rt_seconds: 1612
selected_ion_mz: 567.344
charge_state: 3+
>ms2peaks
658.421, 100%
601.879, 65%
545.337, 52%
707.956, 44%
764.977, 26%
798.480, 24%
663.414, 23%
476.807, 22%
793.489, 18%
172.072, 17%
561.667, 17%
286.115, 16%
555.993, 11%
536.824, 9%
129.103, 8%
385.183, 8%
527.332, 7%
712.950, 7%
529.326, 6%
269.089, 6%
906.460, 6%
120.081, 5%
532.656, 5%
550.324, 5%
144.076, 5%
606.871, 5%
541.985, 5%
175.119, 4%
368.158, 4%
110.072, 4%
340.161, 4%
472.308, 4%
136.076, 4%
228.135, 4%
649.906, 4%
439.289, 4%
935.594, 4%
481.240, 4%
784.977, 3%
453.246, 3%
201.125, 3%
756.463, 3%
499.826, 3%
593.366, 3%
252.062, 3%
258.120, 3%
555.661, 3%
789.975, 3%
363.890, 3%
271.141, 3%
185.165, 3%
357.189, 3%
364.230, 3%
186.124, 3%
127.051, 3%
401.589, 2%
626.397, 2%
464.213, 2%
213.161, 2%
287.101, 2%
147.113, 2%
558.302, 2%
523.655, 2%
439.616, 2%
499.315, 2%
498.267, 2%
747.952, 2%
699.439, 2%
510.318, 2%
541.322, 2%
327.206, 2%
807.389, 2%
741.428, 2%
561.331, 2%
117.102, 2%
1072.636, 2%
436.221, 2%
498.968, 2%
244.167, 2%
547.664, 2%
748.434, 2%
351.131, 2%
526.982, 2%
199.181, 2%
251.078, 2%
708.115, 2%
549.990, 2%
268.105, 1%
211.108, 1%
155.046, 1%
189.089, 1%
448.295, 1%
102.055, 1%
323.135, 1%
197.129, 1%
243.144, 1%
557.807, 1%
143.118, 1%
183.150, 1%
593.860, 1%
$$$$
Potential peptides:
1. NGNVLIHGLRVPVVGR, probability 0.99
Elemental formula: C75H130N26O19 | Cleavages seen: 11 of 15 | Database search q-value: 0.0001 | Stretches of unproven order: L9-R10, P12-G15
Fragment annotation: 175.119 [y1]; 527.332 [y5]; 626.397 [y6]; 448.295 [y8²⁺]; 476.807 [y9²⁺]; 545.337 [y10²⁺]; 601.879 [y11²⁺]; 658.421 [y12²⁺]; 707.956 [y13²⁺]; 472.308 [y13³⁺]; 764.977 [y14²⁺]; 510.318 [y14³⁺]; 793.489 [y15²⁺]; 529.326 [y15³⁺]; 172.072 [b2]; 286.115 [b3]; 385.183 [b4]; 498.267 [b5]; 1072.636 [y10-NH3]; 536.824 [y10-NH3²⁺]; 593.366 [y11-NH3²⁺]; 649.906 [y12-NH3²⁺]; 699.439 [y13-NH3²⁺]; 756.463 [y14-NH3²⁺]; 784.977 [y15-NH3²⁺]; 155.046 [b2-NH3]; 268.105 [b3-H2O]; 269.089 [b3-NH3]; 368.158 [b4-NH3]; 481.240 [b5-NH3]; 144.076 [a2]; 258.120 [a3]; 357.189 [a4]; 561.667 [precursor-NH3³⁺]; 185.165 [VL-CO internal]; 197.129 [VP internal]; 213.161 [VL internal]; 271.141 [GNV internal]; 327.206 [NVL internal]; 110.072 [immonium H]

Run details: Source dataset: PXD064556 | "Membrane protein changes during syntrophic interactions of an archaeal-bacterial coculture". The study's record names Nitratidesulfovibrio vulgaris str. Hildenborough and Methanococcus maripaludis S2. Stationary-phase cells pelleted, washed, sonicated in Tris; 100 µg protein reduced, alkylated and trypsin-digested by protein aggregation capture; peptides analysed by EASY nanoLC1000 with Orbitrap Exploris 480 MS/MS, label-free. Conditions of this sample: treatment: monoculture; material: whole cells; medium: CCMA medium, anaerobic, 37 °C; time: stationary phase. The digesting enzyme was trypsin. The fragmentation method was HCD, and the measurements were made on Orbitrap Exploris 480.